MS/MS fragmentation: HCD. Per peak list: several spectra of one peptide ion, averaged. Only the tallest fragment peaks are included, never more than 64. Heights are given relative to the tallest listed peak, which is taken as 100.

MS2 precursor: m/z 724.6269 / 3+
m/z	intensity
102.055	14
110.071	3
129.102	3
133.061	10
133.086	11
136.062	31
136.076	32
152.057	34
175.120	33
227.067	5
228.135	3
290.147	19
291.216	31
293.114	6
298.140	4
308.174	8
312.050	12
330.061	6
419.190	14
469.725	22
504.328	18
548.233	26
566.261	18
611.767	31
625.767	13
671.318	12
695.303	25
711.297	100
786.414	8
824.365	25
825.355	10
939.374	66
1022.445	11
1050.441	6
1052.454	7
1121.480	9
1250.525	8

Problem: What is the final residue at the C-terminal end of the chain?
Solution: The residue is arginine (R).

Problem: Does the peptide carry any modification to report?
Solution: Yes, the following: an iTRAQ 4-plex tag on the N-terminus and phosphorylation on S8.

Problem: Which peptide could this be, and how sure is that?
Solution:
1. [iTRAQ4plex]-YEEEEDIS[Phospho]EIYEEDR	secure, 99%

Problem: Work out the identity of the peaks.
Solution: 102.06 is immonium E | 136.08 is immonium Y | 175.12 is y1 | 290.15 is y2 | 293.11 is int YE | 308.17 is b1 | 419.19 is y3 | 548.23 is y4 | 566.26 is b3 | 695.30 is b4 | 711.30 is y5 | 939.37 is b6 | 1022.45 is y8-H3PO4 | 1052.45 is b7 | 1121.48 is b8-H3PO4 | 1250.53 is b9-H3PO4

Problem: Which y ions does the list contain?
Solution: y1, y2, y3, y4 and y5.